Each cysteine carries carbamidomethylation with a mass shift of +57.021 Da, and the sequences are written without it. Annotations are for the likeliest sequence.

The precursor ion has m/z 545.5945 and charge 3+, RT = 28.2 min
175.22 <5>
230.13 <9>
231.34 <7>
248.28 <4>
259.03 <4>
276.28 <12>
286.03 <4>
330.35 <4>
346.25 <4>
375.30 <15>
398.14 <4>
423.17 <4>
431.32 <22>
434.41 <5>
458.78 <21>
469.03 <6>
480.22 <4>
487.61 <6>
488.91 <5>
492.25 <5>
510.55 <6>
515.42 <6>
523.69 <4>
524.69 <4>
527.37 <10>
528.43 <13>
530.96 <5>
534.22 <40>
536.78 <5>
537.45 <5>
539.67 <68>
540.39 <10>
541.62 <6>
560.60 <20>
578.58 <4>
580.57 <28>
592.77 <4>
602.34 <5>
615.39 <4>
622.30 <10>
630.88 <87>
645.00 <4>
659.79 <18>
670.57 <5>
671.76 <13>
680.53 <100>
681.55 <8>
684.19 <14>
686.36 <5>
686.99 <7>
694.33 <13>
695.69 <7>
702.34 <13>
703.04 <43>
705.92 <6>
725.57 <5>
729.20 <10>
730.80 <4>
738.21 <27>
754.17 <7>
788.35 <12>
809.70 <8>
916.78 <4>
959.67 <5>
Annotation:
a2	248.28
b2	276.28
b3	375.30
y4	431.32
y8^2+	458.78
b8^2+	488.91
y9^2+	523.69
precursor-H2O^3+	539.67
y5	560.60
y10^2+	580.57
y11^2+	630.88
b11^2+ or y6	659.79
y12-H2O^2+	671.76
y12^2+	680.53
b12^2+	695.69
b6-NH3	702.34
y13-H2O^2+	729.20
y13^2+	738.21
y7	788.35
y8	916.78
Peptide call: CDVTNEKEVENAVK, probability 0.99
PTMs: only the fixed ones
Chemical formula: C66H111N19O27S
Calculated mass: 1633.7618 Da
Matched intensity: 59%
Bonds covered: 11 of 13
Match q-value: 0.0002
Order not shown by the fragments: N11-A12, V13-K14

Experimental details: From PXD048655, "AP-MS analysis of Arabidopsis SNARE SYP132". The origin of the sample is Arabidopsis thaliana. The sample: material: plasma membrane fraction, GFP-trap co-immunoprecipitate. The proteins underwent trypsin digestion. Fragmentation was carried out by CID, with LTQ Orbitrap Elite as the instrument. Fragment masses are of low resolution, good to about 0.5 m/z.